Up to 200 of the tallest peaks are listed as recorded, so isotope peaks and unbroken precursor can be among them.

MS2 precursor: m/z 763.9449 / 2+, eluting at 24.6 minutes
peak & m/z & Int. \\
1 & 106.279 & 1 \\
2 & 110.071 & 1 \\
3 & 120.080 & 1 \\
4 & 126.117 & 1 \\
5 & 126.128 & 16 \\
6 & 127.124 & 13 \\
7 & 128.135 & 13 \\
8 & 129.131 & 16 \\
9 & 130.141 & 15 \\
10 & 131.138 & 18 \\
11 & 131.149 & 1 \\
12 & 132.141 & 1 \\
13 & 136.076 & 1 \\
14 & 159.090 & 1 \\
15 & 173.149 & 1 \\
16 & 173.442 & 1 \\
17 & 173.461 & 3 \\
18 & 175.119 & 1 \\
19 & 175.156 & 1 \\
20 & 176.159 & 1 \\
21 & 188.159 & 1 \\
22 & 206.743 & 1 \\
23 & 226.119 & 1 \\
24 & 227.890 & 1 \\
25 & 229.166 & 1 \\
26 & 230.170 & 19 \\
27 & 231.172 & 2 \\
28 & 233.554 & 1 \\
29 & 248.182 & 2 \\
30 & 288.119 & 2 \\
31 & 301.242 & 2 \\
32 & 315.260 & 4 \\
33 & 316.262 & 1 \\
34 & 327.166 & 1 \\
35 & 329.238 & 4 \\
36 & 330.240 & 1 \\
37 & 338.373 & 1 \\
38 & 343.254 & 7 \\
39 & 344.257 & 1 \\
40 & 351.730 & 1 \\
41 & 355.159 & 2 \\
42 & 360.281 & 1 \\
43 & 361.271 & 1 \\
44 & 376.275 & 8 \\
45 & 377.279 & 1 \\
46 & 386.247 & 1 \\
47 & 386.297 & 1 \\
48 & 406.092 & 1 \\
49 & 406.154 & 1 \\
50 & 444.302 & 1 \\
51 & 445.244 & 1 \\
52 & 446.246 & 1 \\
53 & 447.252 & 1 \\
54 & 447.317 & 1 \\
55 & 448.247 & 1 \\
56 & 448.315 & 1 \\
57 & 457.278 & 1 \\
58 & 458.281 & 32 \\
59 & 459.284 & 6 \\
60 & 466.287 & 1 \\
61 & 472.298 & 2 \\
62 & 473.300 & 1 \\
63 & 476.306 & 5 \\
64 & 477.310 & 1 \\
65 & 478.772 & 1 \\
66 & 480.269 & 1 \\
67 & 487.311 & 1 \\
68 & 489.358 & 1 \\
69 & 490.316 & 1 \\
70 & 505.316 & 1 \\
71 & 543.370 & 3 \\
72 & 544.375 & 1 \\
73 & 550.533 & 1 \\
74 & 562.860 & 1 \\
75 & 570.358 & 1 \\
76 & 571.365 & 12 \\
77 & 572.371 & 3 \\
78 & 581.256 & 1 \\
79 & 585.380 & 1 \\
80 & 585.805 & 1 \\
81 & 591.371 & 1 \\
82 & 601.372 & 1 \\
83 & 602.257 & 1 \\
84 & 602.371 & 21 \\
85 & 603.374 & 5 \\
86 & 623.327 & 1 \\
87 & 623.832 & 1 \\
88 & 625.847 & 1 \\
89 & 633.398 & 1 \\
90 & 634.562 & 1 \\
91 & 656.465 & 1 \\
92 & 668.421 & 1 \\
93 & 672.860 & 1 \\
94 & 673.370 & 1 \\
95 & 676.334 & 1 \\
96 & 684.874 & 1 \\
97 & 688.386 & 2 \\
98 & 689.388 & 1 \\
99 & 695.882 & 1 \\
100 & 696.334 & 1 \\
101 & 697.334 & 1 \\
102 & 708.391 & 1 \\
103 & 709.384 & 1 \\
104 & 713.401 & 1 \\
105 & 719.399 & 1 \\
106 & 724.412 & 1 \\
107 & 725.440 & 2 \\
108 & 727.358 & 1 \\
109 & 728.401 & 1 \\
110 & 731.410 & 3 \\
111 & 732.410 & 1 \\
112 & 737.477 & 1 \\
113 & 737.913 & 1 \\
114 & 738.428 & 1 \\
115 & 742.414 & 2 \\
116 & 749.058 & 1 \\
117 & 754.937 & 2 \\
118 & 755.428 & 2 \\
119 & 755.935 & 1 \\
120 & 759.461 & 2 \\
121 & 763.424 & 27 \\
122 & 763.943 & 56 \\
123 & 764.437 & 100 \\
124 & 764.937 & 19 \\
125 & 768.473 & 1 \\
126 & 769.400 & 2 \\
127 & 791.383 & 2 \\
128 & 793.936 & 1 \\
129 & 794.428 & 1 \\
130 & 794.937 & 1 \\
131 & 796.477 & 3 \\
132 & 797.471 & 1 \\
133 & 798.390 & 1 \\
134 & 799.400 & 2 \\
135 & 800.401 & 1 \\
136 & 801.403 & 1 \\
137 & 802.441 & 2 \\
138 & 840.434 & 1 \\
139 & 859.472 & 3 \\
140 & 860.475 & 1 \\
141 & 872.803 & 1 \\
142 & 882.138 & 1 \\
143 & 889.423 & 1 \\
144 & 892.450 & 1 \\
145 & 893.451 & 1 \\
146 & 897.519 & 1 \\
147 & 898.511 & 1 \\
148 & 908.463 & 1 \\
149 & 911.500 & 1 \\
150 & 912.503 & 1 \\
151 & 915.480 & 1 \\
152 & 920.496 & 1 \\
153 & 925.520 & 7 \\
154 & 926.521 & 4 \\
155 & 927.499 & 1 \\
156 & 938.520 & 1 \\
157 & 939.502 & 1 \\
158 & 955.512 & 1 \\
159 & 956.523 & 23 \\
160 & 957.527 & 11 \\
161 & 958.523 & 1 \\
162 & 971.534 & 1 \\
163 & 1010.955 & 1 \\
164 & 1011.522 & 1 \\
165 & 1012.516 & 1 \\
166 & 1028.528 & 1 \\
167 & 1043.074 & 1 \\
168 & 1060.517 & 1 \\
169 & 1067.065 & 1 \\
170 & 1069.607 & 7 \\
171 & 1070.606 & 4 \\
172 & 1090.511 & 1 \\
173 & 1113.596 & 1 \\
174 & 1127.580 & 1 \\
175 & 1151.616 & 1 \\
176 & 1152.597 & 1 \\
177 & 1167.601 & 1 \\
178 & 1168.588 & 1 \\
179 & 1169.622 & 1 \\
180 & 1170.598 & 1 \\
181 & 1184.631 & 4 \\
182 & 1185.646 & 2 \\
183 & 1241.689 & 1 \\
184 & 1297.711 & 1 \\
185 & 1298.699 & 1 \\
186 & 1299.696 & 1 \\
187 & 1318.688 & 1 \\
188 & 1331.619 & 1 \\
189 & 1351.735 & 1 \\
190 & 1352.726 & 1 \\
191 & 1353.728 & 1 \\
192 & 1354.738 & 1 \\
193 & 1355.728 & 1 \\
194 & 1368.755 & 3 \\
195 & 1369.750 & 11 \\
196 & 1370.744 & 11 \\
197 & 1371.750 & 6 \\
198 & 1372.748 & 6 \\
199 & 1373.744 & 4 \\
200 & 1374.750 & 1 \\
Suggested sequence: [+229.1629]-IDLPGAEPEK[+229.1629] - very strong, 99%
PTMs: a TMT 6/10/11-plex tag on the N-terminus and a TMT 6/10/11-plex tag on K10; Chemical formula: C63[13C]8H117N13[15N]2O21; Calculated mass: 1525.8758 Da; Mass error: -0.3 ppm; Bond coverage: 9 of 9; Order taken from the database: none
Fragment annotation: 763.94 -> precursor++, 458.28 -> b2, 956.52 -> y7, 602.37 -> y3, 230.17 -> tag ion, 131.14 -> tag reporter, 129.13 -> tag reporter, 126.13 -> tag reporter, 130.14 -> tag reporter, 128.14 -> tag reporter, 127.12 -> tag reporter, 571.37 -> b3, 957.53 -> y7 isotope, 376.28 -> y1, 1069.61 -> y8, 925.52 -> b7, 343.25 -> b1, 459.28 -> b2 isotope, 603.37 -> y3 isotope, 926.52 -> b7 isotope, 1184.63 -> y9, 315.26 -> a1, 1070.61 -> y8 isotope, 572.37 -> b3 isotope, 543.37 -> a3, 796.48 -> b6, 859.47 -> y6, 731.41 -> y4, 755.43 -> precursor-NH3++, 355.16 -> internal PGAE, 231.17 -> tag ion isotope, 725.44 -> b5, 754.94 -> precursor-H2O++, 713.40 -> y4-H2O, 1151.62 -> b9, 897.52 -> a7, 668.42 -> b4, 860.48 -> y6 isotope, 958.52 -> y7 2nd isotope, 732.41 -> y4 isotope, 755.94 -> precursor-NH3++ isotope, 377.28 -> y1 isotope, 226.12 -> internal PGA, 1167.60 -> y9-NH3, 344.26 -> b1 isotope, 132.14 -> tag reporter isotope, 938.52 -> y7-H2O, 126.12 -> tag reporter, 939.50 -> y7-NH3, 581.26 -> internal PGAEPE, 316.26 -> a1 isotope, 544.38 -> a3 isotope, 487.31 -> y2-H2O, 131.15 -> tag reporter, 505.32 -> y2

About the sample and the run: Sample: Arabidopsis thaliana. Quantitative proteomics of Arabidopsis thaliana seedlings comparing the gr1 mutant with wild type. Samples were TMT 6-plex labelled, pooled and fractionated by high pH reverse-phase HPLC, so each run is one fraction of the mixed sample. The proteins were cleaved with trypsin. The peptide ions were fragmented by HCD; the mass spectrometer was Q Exactive.